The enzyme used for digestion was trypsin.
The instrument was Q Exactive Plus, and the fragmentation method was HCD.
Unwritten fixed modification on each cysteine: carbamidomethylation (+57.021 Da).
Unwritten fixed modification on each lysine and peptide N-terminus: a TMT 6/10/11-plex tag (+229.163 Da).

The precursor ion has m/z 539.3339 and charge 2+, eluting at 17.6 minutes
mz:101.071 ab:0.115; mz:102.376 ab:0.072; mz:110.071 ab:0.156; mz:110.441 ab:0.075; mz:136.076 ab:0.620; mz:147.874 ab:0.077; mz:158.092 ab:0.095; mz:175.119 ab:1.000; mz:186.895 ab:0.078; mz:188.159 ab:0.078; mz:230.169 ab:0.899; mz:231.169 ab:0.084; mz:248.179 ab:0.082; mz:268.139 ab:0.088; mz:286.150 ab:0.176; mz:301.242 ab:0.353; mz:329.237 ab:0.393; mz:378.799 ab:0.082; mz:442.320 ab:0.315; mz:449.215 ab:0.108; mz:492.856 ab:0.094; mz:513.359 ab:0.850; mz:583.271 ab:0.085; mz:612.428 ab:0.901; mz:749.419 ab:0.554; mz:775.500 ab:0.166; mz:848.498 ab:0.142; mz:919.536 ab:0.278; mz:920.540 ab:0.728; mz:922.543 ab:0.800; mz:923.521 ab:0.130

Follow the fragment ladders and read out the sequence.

A precursor at m/z 539.3339 with charge 2+ means a neutral mass of 1076.653 Da.

b fragments, read from the N-terminus, starting with one proton (1.007):
b1 329.237: +328.230 = V with the terminal +229.16
b2 442.320: +113.083 = L/I
b3 513.359: +71.039 = A
b4 612.428: +99.069 = V
b5 775.500: +163.072 = Y
Taking water and the last b ion from MH+ leaves 284.15 = possibly Q + R

What the steps support is VLAVY{284.15}; they leave the rest open. Mass does not tell L from I, so L stands for either.

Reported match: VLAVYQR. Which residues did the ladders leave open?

QR accounts for the 284.15 gap (calc. 284.160).
The peptide's calculated mass is 1076.655 Da.

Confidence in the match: almost certain
Labelled peaks: [(101.071, "imm. Q"), (136.076, "imm. Y"), (158.092, "y1-NH3"), (175.119, "y1"), (230.169, "intact tag"), (286.150, "y2-NH3"), (301.242, "a1"), (329.237, "b1"), (442.320, "b2"), (449.215, "y3-NH3"), (513.359, "b3"), (612.428, "b4"), (749.419, "y6"), (775.500, "b5")]